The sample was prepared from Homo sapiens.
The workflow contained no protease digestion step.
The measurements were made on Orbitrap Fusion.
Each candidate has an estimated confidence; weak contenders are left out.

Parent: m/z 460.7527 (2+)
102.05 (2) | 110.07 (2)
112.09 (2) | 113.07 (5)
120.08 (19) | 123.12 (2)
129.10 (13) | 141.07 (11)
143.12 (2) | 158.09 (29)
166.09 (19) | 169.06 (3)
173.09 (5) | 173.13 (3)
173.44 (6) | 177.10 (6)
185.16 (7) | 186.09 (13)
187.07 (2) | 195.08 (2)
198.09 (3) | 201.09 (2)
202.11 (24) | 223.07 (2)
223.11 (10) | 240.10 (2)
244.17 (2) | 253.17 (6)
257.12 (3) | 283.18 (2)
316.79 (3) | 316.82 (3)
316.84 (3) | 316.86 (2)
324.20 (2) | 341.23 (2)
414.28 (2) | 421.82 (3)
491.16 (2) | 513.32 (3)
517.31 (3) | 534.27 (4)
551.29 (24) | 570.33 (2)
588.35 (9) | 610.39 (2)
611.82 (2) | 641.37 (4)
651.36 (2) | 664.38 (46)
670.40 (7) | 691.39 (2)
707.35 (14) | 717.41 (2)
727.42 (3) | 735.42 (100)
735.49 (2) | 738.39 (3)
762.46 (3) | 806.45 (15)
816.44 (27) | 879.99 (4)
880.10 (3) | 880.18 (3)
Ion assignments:
m/z 166.09: y1 +F
m/z 223.11: y2 +G
m/z 551.29: y5 +RTA
m/z 664.38: y6 +L
m/z 735.42: y7 +A
m/z 806.45: y8 +A
m/z 186.09: b2 +NA
m/z 257.12: b3 +A
m/z 534.27: y5-NH3
m/z 717.41: y7-H2O
m/z 169.06: b2-NH3
m/z 240.10: b3-NH3
m/z 738.39: b8-NH3
m/z 158.09: a2
m/z 173.09: internal-TA
m/z 341.23: internal-ALR
m/z 112.09: imm R-NH3
m/z 120.08: imm F
Matches:
- NAALRTAGF [99%]
Modifications: none; Formula: C40H65N13O12; Monoisotopic mass: 919.4876 Da; Error: +3.6 ppm; Share of listed intensity explained: 58%; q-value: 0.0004; Protein's organism: Homo sapiens; Order not fixed by the main ion series: R5-A7